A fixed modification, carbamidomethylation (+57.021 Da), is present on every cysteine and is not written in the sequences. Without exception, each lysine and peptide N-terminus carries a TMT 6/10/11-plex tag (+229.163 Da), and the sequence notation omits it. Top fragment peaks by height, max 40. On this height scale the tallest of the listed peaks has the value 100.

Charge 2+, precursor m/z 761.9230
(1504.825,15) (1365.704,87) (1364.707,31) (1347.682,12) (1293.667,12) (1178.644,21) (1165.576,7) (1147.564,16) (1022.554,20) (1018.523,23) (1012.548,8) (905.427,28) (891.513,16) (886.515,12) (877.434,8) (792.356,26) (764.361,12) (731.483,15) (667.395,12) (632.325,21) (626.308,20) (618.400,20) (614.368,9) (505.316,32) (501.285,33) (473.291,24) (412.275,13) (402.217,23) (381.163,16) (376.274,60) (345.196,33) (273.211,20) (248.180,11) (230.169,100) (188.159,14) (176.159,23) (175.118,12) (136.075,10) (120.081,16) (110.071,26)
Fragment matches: y1 +K (376.274), y2 +E (505.316), y3 +I (618.400), y4 +L (731.483), y5 +C (891.513), y6 +M (1022.554), y8 +GV (1178.644), b1 +D (345.196), b2 +G (402.217), b3 +V (501.285), b4 +M (632.325), b5 +C (792.356), b7 +LI (1018.523), b8 +E (1147.564), a3 (473.291), a5 (764.361), intact tag (230.169)
Top candidate: DGVMCLIEK
Assignment confidence: firm
Molecular formula: C60[13C]8H117N13[15N]2O19S2
Precursor error: +0.9 ppm
Bonds covered: 8 of 8
From protein: Cholesterol 24-hydroxylase (NEMVEDRAFT_v1g180149, A7RNE6)
Species: Nematostella vectensis
Stretches of unproven order: none

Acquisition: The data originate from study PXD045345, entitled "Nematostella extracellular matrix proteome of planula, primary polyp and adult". The specimen is from Nematostella vectensis. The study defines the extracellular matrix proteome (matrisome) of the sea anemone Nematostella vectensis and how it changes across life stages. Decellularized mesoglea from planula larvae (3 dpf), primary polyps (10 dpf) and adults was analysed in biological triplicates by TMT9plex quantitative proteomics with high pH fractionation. Sample conditions: material: decellularized mesoglea (extracellular matrix). Cleaved with trypsin. The instrument in this experiment was Q Exactive.